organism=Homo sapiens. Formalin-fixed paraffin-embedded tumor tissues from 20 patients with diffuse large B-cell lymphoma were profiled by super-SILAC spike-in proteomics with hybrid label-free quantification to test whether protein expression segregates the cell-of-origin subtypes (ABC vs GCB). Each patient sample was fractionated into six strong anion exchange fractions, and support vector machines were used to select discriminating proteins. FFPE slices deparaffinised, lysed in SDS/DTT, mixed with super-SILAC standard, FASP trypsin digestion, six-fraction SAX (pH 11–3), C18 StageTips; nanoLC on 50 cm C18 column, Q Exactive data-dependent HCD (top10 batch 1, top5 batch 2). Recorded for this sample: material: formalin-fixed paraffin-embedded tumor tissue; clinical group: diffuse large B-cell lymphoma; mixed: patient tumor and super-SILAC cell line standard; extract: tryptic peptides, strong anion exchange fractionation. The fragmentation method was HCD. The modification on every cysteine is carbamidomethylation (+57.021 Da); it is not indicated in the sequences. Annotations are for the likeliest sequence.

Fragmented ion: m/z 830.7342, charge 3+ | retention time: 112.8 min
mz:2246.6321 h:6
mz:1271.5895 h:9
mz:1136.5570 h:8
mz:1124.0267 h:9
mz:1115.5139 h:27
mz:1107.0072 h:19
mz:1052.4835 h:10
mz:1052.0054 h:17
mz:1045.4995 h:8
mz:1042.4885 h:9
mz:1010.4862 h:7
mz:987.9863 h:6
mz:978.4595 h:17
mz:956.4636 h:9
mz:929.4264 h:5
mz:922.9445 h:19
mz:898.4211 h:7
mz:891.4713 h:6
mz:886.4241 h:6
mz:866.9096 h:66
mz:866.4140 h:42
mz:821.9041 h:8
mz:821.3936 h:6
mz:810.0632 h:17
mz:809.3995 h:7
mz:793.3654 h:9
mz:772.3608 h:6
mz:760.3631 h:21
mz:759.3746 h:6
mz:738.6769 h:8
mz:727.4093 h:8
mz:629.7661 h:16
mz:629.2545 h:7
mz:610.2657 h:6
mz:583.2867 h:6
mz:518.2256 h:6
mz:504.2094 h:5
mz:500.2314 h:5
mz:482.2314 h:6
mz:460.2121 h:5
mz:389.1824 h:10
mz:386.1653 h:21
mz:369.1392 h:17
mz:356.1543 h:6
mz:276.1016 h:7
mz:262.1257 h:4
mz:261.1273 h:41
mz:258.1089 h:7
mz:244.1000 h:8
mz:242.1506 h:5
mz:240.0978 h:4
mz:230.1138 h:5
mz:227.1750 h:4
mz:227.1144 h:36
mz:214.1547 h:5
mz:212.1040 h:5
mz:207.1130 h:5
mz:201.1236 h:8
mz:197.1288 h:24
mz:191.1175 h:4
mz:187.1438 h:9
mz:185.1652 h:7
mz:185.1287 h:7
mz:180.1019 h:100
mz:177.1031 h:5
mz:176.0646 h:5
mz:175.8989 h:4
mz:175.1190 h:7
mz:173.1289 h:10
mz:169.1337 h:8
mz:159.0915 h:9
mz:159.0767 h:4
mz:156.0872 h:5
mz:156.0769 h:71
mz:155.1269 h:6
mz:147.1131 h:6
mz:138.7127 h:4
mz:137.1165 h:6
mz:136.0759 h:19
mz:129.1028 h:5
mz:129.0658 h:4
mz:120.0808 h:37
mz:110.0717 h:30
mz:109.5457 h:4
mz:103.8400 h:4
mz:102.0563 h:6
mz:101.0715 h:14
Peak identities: imm Q = 101.0715 | imm E = 102.0563 | imm H = 110.0717 | imm F = 120.0808 | y1 = 156.0769 | b2-CH4SO = 197.1288 | y2 = 227.1144 | b2 = 261.1273 | y3 = 356.1543 | internal QEQ = 386.1653 | b3 = 389.1824 | b4 = 518.2256 | y5 = 583.2867 | b5-NH3 = 629.2545 | b6 = 759.3746 | y13^2+ = 760.3631 | prec-CH4SO^3+ = 809.3995 | y15^2+ = 866.4140 | y15^2+ isotope = 866.9096 | y8 = 898.4211 | y16^2+ = 922.9445 | y17-NH3^2+ = 978.4595 | y18-H2O^2+ = 1042.4885 | y9 = 1045.4995 | y19-NH3^2+ = 1107.0072 | y19^2+ = 1115.5139 | b19-NH3^2+ = 1124.0267
Rank 1: LM(+15.99)QEQLPDLHSHFSDLNLEAH, probability 99%
Mods: oxidation on M2; Molecular formula: C108H164N30O36S; Calculated mass: 2489.1645 Da; Intensity explained: 52%; Species: Homo sapiens